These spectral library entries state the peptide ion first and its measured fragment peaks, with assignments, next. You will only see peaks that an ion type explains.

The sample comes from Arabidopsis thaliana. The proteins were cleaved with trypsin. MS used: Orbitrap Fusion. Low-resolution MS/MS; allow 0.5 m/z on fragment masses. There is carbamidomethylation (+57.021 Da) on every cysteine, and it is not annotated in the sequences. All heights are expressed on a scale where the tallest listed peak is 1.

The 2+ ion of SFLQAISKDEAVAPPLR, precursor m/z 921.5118
Mz:235.10, height:0.32, label:b2+
Mz:348.13, height:0.20, label:b3+
Mz:465.36, height:0.10, label:y4-NH3+
Mz:476.36, height:0.14, label:b4+
Mz:482.32, height:0.44, label:y4+
Mz:483.25, height:0.16, label:y4+ 13C
Mz:529.33, height:0.11, label:b5-H2O+
Mz:530.26, height:0.14, label:b5-NH3+
Mz:547.23, height:0.32, label:b5+
Mz:553.39, height:0.26, label:y5+
Mz:652.48, height:0.19, label:y6+
Mz:684.05, height:0.26, label:y13++
Mz:723.35, height:0.13, label:y7+
Mz:747.49, height:0.13, label:b7+
Mz:804.64, height:0.31, label:y15++
Mz:852.48, height:0.28, label:y8+
Mz:853.42, height:0.20, label:y8+ 13C
Mz:912.79, height:0.23, label:prec-H2O++
Mz:967.52, height:0.52, label:y9+
Mz:968.47, height:0.25, label:y9+ 13C
Mz:1095.60, height:0.33, label:y10+
Mz:1096.59, height:0.24, label:y10+ 13C
Mz:1182.67, height:1.00, label:y11+
Mz:1183.60, height:0.84, label:y11+ 13C
Mz:1295.67, height:0.41, label:y12+
Mz:1366.78, height:0.30, label:y13+
Mz:1494.79, height:0.15, label:y14+
ID confidence: 0.99

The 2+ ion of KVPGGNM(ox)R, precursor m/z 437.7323
Mz:175.11, height:0.07, label:y1+
Mz:210.18, height:0.20, label:b2-H2O+
Mz:228.15, height:0.10, label:b2+
Mz:324.17, height:0.82, label:y6++
Mz:493.26, height:0.08, label:y4+
Mz:533.21, height:0.07, label:y5-NH3+
Mz:550.26, height:0.67, label:y5+
Mz:551.18, height:0.13, label:y5+ 13C
Mz:647.26, height:1.00, label:y6+
Mz:648.29, height:0.27, label:y6+ 13C
Mz:682.37, height:0.19, label:b7-H2O+
Mz:683.47, height:0.08, label:b7-H2O+ 13C
ID confidence: 0.99

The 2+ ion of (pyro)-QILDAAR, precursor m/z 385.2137
Mz:158.01, height:0.07, label:y1-NH3+
Mz:175.15, height:0.29, label:y1+
Mz:197.11, height:0.36, label:a2+
Mz:225.14, height:0.03, label:b2+
Mz:229.17, height:0.22, label:y2-NH3+
Mz:246.08, height:0.15, label:y2+
Mz:300.19, height:0.09, label:y3-NH3+
Mz:317.21, height:0.77, label:y3+
Mz:414.24, height:0.06, label:y4-H2O+
Mz:415.22, height:0.10, label:y4-NH3+
Mz:416.35, height:0.01, label:y4-NH3+ 13C
Mz:432.28, height:1.00, label:y4+
Mz:433.23, height:0.16, label:y4+ 13C
Mz:527.31, height:0.03, label:y5-H2O+
Mz:528.24, height:0.01, label:y5-H2O+ 13C
Mz:545.24, height:0.22, label:y5+
Mz:546.22, height:0.06, label:y5+ 13C
ID confidence: 0.99

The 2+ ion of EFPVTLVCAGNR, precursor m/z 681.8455
Mz:158.10, height:0.08, label:y1-NH3+
Mz:175.33, height:0.06, label:y1+
Mz:249.16, height:0.18, label:a2+
Mz:277.15, height:0.11, label:b2+
Mz:346.18, height:0.08, label:y3+ or a3+
Mz:417.38, height:0.09, label:y4+
Mz:445.74, height:0.06, label:y8++
Mz:534.78, height:0.12, label:y10-H2O++
Mz:544.15, height:0.16, label:y10++
Mz:577.29, height:0.48, label:y5+
Mz:578.31, height:0.07, label:y5+ 13C
Mz:676.38, height:0.23, label:y6+
Mz:677.42, height:0.10, label:y6+ 13C
Mz:789.40, height:0.43, label:y7+
Mz:790.44, height:0.10, label:y7+ 13C
Mz:890.45, height:1.00, label:y8+
Mz:891.40, height:0.40, label:y8+ 13C
Mz:989.56, height:0.19, label:y9+
Mz:990.44, height:0.06, label:y9+ 13C
Mz:1086.65, height:0.61, label:y10+
Mz:1087.61, height:0.26, label:y10+ 13C
ID confidence: 0.99